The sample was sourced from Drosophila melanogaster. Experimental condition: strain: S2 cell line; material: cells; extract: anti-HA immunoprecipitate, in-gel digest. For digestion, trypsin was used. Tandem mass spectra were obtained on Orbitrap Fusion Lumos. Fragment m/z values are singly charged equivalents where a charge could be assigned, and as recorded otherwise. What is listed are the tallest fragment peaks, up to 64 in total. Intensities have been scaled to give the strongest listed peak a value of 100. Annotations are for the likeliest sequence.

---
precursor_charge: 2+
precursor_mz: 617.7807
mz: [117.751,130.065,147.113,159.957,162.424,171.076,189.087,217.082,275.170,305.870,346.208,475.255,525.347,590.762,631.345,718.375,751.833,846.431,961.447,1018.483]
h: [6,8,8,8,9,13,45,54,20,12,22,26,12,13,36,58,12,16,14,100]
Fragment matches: 1018.483 y11; 718.375 y8; 217.082 b2; 189.087 a2; 631.345 y7; 475.255 y5; 346.208 y4; 275.170 y3; 846.431 y9; 961.447 y10; 147.113 y1
Suggested sequence: SEGDQSGVEAGAK [0.99]
Calculated mass: 1233.5473 Da | Share of listed intensity explained: 81% | Protein's organism: Drosophila melanogaster | Precursor neutral mass: 1233.547 Da | Stretches of unproven order: S1-E2, G7-V8, G11-A12